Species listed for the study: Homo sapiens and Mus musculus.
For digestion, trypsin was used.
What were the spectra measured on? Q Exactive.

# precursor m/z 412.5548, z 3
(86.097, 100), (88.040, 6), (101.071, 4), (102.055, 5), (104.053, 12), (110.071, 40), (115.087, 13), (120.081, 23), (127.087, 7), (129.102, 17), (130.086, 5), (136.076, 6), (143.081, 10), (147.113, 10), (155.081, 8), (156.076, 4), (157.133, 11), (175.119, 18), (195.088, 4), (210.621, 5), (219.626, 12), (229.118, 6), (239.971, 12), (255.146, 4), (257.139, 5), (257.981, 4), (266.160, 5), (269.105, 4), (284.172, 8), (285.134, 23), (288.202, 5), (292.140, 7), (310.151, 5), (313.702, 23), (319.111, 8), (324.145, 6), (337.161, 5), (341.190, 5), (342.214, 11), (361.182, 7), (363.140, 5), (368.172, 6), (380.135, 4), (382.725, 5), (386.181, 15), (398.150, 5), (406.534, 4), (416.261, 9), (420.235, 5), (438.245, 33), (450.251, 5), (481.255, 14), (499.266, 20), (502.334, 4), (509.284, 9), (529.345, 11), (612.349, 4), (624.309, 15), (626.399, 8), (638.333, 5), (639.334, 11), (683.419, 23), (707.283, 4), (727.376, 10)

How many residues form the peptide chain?
The peptide has 11 residues.

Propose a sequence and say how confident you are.
  HFTILDAPGHK: 99%

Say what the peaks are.
mz,ion
86.097,imm(L/I)
88.040,imm(D)
110.071,imm(H)
120.081,imm(F)
127.087,internal PG-CO
129.102,y1-H2O
130.086,y1-NH3
147.113,y1
155.081,internal PG
195.088,internal GH
219.626,y4(2+)
229.118,internal LD
255.146,y5(2+)
257.139,a2
266.160,y2-H2O
284.172,y2
285.134,b2
292.140,internal PGH
341.190,y3
368.172,b3-H2O
386.181,b3
420.235,y4-H2O
438.245,y4
481.255,b4-H2O
499.266,b4
509.284,y5
612.349,b5
624.309,y6
727.376,b6

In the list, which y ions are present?
y1, y2, y3, y4, y5 and y6.